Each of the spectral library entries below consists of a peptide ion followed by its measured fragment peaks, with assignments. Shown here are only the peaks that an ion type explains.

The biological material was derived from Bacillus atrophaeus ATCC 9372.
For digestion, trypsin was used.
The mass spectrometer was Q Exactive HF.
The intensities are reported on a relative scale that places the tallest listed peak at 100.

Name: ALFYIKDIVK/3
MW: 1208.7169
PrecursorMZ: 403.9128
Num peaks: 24
84.081 29 immonium K-NH3
86.097 100 immonium L/I
120.081 64 immonium F
129.102 27 y(1)-H2O
130.086 19 y(1)-NH3
136.075 47 immonium Y
147.113 27 y(1)
157.133 82 a(2)
185.128 15 b(2)
229.116 5 DI internal
233.164 12 LF-CO internal
246.180 10 y(2)
261.158 8 LF internal
283.143 47 FY-CO internal
311.139 18 FY internal
357.212 8 IKD internal
359.263 7 y(3)
439.769 16 y(7)^2
456.284 7 y(4)-H2O
474.290 12 y(4)
513.304 20 y(8)^2
602.386 26 y(5)
715.470 39 y(6)
878.526 15 y(7)
Estimated confidence: 99%

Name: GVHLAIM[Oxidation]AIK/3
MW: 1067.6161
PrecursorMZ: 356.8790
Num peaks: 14
84.081 32 immonium K-NH3
86.097 100 immonium L/I
110.071 17 immonium H
129.102 33 a(2)
130.086 11 y(1)-NH3
147.113 26 y(1)
260.196 7 y(2)
294.156 15 b(3)
331.233 11 y(3)
332.164 5 AIM[Oxidation] internal
407.239 11 b(4)
414.270 15 y(4)-CH4SO
478.274 40 b(5)
591.355 13 b(6)
Estimated confidence: 99%